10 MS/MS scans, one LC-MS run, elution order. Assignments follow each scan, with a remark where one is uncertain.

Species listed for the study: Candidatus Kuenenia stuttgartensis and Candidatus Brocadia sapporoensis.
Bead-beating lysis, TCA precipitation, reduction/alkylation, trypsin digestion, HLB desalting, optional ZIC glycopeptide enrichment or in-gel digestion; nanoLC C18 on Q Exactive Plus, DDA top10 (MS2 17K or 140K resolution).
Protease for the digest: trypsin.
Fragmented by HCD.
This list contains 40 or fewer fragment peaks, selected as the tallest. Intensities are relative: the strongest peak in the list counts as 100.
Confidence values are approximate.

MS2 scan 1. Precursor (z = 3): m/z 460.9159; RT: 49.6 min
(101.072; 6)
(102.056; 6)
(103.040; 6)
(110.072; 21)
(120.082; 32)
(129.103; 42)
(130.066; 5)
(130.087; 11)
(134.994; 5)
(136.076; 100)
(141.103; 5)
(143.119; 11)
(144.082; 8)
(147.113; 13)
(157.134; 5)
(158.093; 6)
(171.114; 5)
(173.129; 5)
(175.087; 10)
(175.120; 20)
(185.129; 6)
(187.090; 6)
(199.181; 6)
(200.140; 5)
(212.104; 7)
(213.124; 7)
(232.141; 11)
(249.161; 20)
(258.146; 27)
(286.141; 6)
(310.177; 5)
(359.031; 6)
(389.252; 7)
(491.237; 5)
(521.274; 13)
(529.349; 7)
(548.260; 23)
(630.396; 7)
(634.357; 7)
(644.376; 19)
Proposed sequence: KIIVDTYGGW[+15.9949]GR [0.40]
Observed mass: 1379.726 Da
Peak assignments:
mz,ion
136.08,imm Y
548.26,y5
175.12,y1
232.14,y2
158.09,y1-NH3
491.24,y4

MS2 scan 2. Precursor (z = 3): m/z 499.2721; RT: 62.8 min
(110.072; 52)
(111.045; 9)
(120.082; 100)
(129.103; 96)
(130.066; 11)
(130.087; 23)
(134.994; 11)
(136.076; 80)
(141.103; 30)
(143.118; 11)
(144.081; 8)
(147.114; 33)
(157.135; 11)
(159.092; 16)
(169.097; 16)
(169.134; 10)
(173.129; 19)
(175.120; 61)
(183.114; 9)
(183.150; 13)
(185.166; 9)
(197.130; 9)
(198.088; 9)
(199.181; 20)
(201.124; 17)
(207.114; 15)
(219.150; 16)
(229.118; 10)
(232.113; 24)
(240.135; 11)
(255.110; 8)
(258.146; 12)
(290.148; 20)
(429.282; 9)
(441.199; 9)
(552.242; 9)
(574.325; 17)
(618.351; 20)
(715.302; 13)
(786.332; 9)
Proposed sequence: KAVITVPAYFDDR via the M+1 peak [0.80]
Observed mass: 1494.794 Da (M+1 peak)
Peak assignments:
mz,ion
120.08,imm F
136.08,imm Y
175.12,y1
141.10,b3-H2O^2+
290.15,y2
715.30,y5
786.33,y6
552.24,y4
183.11,b2-NH3

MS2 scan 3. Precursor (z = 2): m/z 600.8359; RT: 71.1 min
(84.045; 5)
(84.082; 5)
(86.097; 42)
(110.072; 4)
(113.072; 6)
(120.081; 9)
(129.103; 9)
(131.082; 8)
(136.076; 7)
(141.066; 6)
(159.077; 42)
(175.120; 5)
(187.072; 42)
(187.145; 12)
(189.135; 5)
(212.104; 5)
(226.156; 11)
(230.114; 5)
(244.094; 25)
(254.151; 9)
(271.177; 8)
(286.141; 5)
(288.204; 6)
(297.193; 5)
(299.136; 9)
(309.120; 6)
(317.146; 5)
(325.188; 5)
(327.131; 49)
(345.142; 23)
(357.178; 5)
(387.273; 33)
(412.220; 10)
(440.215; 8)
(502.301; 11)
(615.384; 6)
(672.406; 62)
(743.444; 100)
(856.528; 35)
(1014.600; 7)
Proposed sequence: DAGTIAGLDVVR[+14.0157] [0.90]
Formula: C51H89N15O18; Calculated mass: 1199.6510 Da; Matched intensity: 80%; Observed mass: 1199.657 Da; Residues whose order the peaks leave open: D1-A2
Peak assignments:
mz,ion
743.44,y7
672.41,y6
327.13,b4-H2O
187.07,b2
159.08,a2
86.10,imm L/I
856.53,y8
387.27,y3
244.09,b3
345.14,b4
502.30,y4
271.18,y2-NH3
440.22,b5-H2O
1014.60,y10
615.38,y5
288.20,y2
317.15,a4
212.10,int AGT-H2O
286.14,int GLD
357.18,int AGLD
230.11,int AGT
189.14,y1

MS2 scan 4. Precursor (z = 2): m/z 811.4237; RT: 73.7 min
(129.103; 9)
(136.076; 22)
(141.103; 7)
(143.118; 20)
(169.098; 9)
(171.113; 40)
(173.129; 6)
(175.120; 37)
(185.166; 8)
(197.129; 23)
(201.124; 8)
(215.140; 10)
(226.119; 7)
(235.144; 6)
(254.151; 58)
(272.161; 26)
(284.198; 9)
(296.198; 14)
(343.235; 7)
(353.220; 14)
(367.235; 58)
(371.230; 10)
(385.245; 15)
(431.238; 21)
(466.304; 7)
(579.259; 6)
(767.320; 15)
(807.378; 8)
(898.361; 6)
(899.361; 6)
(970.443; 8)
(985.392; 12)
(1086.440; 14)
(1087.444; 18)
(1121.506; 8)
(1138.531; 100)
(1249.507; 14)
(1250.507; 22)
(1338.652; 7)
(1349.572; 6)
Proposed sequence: unassigned
Observed mass: 1620.833 Da

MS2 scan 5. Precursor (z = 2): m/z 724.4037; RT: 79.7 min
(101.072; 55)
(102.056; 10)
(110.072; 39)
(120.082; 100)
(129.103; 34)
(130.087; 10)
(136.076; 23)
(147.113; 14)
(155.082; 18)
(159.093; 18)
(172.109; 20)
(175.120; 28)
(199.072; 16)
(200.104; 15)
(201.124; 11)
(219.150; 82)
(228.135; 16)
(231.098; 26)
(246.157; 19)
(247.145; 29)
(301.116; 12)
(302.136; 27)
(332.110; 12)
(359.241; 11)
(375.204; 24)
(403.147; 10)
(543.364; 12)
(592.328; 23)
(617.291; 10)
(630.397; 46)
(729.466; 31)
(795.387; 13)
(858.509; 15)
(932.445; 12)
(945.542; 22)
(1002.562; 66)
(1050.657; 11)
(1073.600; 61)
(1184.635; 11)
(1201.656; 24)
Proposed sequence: FVQAGSEVSALLGR[+14.0157] [0.60]
Observed mass: 1446.793 Da
Peak assignments:
mz,ion
120.08,imm F
219.15,a2
1002.56,y10
1073.60,y11
101.07,imm Q
630.40,y6
729.47,y7
247.15,b2
375.20,b3
1201.66,y12
592.33,y12-H2O^2+
945.54,y9
172.11,y1-NH3
246.16,y2
228.14,int VQ
200.10,int QA
858.51,y8
543.36,y5
359.24,y3
1184.64,b12-H2O
102.06,imm E

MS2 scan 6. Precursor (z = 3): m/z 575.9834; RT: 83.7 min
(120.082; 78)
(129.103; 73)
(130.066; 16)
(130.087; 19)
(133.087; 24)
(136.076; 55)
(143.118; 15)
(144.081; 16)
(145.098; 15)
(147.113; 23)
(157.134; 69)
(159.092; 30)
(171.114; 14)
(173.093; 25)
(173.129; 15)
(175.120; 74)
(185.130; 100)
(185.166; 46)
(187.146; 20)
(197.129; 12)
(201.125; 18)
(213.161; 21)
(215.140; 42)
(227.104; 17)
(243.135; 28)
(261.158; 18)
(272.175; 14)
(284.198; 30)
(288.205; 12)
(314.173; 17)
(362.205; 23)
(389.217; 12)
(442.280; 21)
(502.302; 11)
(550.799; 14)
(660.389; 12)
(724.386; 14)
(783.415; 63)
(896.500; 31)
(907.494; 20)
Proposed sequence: ALVLGGN[+0.9840]GFIGSHLVDR [0.95]
Formula: C77H124N22O23; Calculated mass: 1724.9210 Da; Matched intensity: 49%; Observed mass: 1724.928 Da; Residues whose order the peaks leave open: A1-L2, L4-N7, G8-F9, G11-H13, V15-D16
Peak assignments:
mz,ion
185.13,b2
120.08,imm F
175.12,y1
157.13,a2
783.42,y7
185.17,int LV-CO
896.50,y8
284.20,b3
213.16,int LV
143.12,int LG-CO
171.11,int LG
550.80,y10^2+
389.22,y3
502.30,y4

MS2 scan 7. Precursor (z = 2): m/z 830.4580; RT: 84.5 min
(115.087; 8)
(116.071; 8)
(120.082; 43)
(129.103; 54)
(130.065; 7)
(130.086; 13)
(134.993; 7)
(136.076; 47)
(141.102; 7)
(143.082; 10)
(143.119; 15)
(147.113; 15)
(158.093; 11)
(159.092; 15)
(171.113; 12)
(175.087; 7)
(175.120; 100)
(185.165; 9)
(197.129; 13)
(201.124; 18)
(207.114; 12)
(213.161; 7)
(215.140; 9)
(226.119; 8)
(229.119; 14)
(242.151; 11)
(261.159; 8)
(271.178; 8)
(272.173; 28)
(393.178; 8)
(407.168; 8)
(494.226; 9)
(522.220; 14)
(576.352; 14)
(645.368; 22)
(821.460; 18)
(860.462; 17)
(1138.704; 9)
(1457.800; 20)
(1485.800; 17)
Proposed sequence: AAVEEGILPGGGVSLLR, carrying a sodium ion in place of a proton (+21.982 Da) at an undetermined site [0.40]
Observed mass: 1658.901 Da
Peak assignments:
mz,ion
175.12,y1
1457.80,a16
821.46,precursor-H2O^2+
1485.80,b16
522.22,b5
242.15,b3
158.09,y1-NH3
143.08,b2
1138.70,y12
494.23,a5
115.09,a2
271.18,y2-NH3
393.18,b4

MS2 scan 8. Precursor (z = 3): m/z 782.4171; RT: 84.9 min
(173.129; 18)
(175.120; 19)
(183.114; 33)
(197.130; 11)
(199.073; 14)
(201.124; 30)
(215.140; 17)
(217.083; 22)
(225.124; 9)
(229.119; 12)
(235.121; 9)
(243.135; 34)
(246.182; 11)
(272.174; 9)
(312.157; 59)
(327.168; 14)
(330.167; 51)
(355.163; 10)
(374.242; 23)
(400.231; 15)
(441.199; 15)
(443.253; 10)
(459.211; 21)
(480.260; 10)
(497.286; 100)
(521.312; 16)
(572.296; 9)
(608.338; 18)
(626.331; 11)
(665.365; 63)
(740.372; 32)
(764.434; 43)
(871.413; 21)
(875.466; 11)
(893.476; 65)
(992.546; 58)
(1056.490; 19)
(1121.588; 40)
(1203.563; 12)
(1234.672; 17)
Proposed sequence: ESGVIDKTVLVFGQMNEPPGAR via the M+1 peak [0.90]
Formula: C102H166N28O33S; Calculated mass: 2343.1893 Da; Matched intensity: 28%; Observed mass: 2344.229 Da (M+1 peak); Residues whose order the peaks leave open: E1-S2, G3-V11, G13-Q14, P19-A21
Peak assignments:
mz,ion
497.29,y5
740.37,y7
217.08,b2
871.41,y8
1056.49,y10
175.12,y1
400.23,y4
199.07,b2-H2O
1203.56,y11
626.33,y6
355.16,b4-H2O
480.26,y5-NH3

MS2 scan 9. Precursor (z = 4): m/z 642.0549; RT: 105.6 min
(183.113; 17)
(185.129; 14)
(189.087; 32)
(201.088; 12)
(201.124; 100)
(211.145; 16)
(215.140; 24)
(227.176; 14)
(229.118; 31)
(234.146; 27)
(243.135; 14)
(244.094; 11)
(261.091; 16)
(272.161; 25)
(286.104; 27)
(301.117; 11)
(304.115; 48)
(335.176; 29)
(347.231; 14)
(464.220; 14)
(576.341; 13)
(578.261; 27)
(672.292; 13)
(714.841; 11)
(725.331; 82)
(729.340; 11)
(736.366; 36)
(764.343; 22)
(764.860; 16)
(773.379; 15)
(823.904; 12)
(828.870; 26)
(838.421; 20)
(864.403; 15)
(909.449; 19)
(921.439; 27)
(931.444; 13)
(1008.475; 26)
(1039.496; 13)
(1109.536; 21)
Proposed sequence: TSDIAGDGTTTATILAEAIFNEGMK and a potassium ion in place of a proton (+37.956 Da), position not fixed by the fragments [0.40]
Observed mass: 2564.190 Da
Peak assignments:
mz,ion
725.33,y6
304.12,b3
189.09,b2
335.18,y3
286.10,b3-H2O
578.26,y5
838.42,y7
909.45,y8
764.86,y14-NH3^2+
773.38,y14^2+
464.22,y4
1039.50,y20^2+
823.90,y15^2+
244.09,int AGD
301.12,int NEG
729.34,y13-NH3^2+

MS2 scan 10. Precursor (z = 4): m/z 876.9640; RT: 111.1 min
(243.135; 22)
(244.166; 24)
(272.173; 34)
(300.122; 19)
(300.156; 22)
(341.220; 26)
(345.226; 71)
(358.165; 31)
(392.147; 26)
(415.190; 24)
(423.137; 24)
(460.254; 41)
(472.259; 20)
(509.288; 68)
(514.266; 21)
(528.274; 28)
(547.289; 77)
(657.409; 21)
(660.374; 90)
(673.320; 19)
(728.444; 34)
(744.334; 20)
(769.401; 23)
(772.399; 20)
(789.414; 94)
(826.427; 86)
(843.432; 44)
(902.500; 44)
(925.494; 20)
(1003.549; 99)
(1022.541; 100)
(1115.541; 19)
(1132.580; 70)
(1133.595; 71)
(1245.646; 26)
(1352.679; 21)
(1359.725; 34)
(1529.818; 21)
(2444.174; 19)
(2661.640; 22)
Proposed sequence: AMLEDIAVLTGGQAVFEDLGINLETLELSDLGR via the M+2 peak [0.90]
Formula: C153H252N38O53S; Calculated mass: 3501.7913 Da; Matched intensity: 58%; Observed mass: 3503.827 Da (M+2 peak); Residues whose order the peaks leave open: A1-I6, A7-V8, L9-L19, G20-I21, L31-R33
Peak assignments:
mz,ion
1003.55,y9
789.41,y7
660.37,y6
547.29,y5
345.23,y3
1132.58,y10
843.43,b8
902.50,y8
460.25,y4
1359.73,y12
358.17,int LED
392.15,int FED
1245.65,y11
341.22,int INL
243.14,int LE
300.16,int DIA
1352.68,b14-H2O
1529.82,y14
772.40,y7-NH3
1115.54,y10-NH3
673.32,b6